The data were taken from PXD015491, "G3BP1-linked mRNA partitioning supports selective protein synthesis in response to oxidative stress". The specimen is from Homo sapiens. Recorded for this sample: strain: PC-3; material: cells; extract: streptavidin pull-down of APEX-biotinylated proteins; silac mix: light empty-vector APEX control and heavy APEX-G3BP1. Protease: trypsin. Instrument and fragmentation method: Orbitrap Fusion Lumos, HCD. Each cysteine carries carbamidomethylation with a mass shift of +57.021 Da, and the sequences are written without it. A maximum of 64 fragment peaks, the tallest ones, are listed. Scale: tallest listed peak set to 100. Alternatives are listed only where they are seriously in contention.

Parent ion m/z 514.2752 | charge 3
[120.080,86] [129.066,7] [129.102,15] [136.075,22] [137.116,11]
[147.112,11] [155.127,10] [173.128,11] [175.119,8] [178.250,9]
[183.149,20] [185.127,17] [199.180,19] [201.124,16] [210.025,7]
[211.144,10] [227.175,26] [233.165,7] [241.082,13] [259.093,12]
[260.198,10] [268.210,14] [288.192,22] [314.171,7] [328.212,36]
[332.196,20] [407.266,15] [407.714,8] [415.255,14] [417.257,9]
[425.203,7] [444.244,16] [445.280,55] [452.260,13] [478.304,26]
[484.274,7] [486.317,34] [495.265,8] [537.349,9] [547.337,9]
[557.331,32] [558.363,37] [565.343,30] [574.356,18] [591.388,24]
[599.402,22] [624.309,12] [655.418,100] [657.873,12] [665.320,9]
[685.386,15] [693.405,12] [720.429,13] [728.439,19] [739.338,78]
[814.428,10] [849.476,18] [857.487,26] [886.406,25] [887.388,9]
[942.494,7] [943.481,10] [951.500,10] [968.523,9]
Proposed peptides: {"K[Label:13C(6)15N(2)]AESAEDFPILFR[Label:13C(6)15N(4)]": "very high"}
Modified residues: a heavy SILAC label on K1 and a heavy SILAC label on R13; Chemical formula: C58[13C]12H107N11[15N]6O21; Calculated monoisotopic mass: 1539.8052 Da; Bonds covered: 8 of 12; Protein: Acetyl-CoA carboxylase 2 (ACACB, O00763); Neutral mass: 1539.804 Da; Residues whose order the peaks leave open: K1-A5
Matched peaks: 120.080 (imm. F), 185.127 (y1), 328.212 (y5++), 332.196 (y2), 445.280 (y3), 495.265 (b5), 558.363 (y4), 624.309 (b6), 655.418 (y5), 739.338 (b7), 886.406 (b8)